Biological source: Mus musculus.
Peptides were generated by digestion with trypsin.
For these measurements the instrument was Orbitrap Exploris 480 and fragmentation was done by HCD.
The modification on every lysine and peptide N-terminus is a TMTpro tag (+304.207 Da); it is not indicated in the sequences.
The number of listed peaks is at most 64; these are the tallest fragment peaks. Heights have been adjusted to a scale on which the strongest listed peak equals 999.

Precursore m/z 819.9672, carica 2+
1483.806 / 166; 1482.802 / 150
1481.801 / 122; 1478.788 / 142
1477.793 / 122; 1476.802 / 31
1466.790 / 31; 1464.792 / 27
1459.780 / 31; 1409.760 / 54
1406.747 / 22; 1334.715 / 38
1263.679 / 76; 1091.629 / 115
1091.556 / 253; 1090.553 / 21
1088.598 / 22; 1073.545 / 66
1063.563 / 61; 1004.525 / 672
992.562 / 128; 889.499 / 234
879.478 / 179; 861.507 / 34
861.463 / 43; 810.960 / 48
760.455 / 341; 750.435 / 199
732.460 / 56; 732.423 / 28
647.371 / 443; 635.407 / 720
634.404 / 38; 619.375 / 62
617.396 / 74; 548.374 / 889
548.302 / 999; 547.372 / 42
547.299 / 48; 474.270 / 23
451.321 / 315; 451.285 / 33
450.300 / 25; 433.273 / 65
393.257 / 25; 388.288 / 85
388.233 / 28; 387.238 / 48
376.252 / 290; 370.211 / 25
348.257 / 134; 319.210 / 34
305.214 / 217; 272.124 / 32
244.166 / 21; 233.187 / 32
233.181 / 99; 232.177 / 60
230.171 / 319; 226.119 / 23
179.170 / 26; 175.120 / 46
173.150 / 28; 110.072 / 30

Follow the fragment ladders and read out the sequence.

Given a precursor m/z of 819.9672 and a charge of 2+, the neutral mass equals 1637.920 Da.

y ladder, read from the C-terminal end, beginning with water plus a proton (19.018):
y1 451.321: +432.303 = K(+304.21)
y2 548.374: +97.053 = P
y3 635.407: +87.033 = S
y4 750.435: +115.028 = D
y5 879.478: +129.043 = E
y6 992.562: +113.084 = L/I
y7 1091.629: +99.067 = V
y9 1263.679: +172.050 = a mass that would fit D + G
From the last y ion up to MH+: 375.25 = A with the terminal +304.21

Starting from a proton (1.007), the b series reads from the N-terminus:
b1 376.252: +375.245 = A with the terminal +304.21
b2 433.273: +57.021 = G
b3 548.302: +115.029 = D
b4 647.371: +99.069 = V
b5 760.455: +113.084 = L/I
b6 889.499: +129.044 = E
b7 1004.525: +115.026 = D
b8 1091.556: +87.031 = S
Step from the final b ion to the whole peptide (MH+ - H2O): 529.36 = a mass that would fit K(+304.21) + P

AGDVLEDSPK is the matched peptide, and its calculated mass is 1637.912 Da. Note that the steps do not separate L from I.

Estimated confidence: 99%
Peak labels: y1 = 451.321 | y2 = 548.374 | y3 = 635.407 | y4 = 750.435 | y5 = 879.478 | y6 = 992.562 | y7 = 1091.629 | y9 = 1263.679 | b1 = 376.252 | b2 = 433.273 | b3 = 548.302 | b4 = 647.371 | b5 = 760.455 | b6 = 889.499 | b7 = 1004.525 | b8 = 1091.556 | y3-H2O = 617.396 | y4-H2O = 732.423 | y5-H2O = 861.463 | b8-H2O = 1073.545 | a1 = 348.257 | a4 = 619.375 | a5 = 732.460 | a6 = 861.507 | a8 = 1063.563 | prec-H2O^2 = 810.960 | internal-GDV = 272.124 | intact tag = 305.214